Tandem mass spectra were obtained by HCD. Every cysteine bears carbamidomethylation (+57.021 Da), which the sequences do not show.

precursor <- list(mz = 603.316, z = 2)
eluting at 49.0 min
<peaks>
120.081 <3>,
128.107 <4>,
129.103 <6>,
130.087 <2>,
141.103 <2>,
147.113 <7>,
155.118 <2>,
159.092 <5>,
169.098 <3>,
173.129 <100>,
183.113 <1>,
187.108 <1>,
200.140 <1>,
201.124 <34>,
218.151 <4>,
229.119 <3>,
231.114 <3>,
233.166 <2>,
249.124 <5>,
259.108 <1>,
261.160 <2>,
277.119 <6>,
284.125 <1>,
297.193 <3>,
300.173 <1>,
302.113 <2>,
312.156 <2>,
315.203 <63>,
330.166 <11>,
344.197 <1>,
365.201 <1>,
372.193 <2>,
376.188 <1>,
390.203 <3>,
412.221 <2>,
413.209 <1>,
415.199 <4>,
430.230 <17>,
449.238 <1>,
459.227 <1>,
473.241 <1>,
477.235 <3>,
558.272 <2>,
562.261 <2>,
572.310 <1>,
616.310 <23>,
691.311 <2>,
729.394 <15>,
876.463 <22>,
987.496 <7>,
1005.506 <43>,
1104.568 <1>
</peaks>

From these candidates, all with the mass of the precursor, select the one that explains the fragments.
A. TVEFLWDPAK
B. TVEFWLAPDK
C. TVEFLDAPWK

TVEFLWDPAK, candidate A. The b and y ions that match come to 13 for A, 10 for B and 10 for C.

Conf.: very high, 99%
Annotated peaks: 120.081 [F immonium]; 129.103 [y1-H2O]; 130.087 [y1-NH3]; 141.103 [internal PA-CO]; 147.113 [y1]; 159.092 [W immonium]; 169.098 [internal PA]; 173.129 [a2]; 183.113 [b2-H2O]; 200.140 [y2-H2O]; 201.124 [b2]; 218.151 [y2]; 229.119 [internal VE]; 233.166 [internal FL-CO]; 249.124 [internal EF-CO]; 259.108 [internal EF-H2O]; 261.160 [internal FL]; 277.119 [internal EF]; 284.125 [internal DPA]; 297.193 [y3-H2O]; 300.173 [internal LW]; 302.113 [internal WD]; 312.156 [b3-H2O]; 315.203 [y3]; 330.166 [b3]; 365.201 [y6 2+]; 372.193 [internal EFL-H2O]; 376.188 [internal VEF]; 390.203 [internal EFL]; 412.221 [y4-H2O]; 413.209 [y4-NH3]; 415.199 [internal LWD]; 430.230 [y4]; 449.238 [a4]; 459.227 [b4-H2O]; 477.235 [b4]; 572.310 [b5-H2O]; 616.310 [y5]; 729.394 [y6]; 876.463 [y7]; 987.496 [y8-H2O]; 1005.506 [y8]; 1104.568 [y9]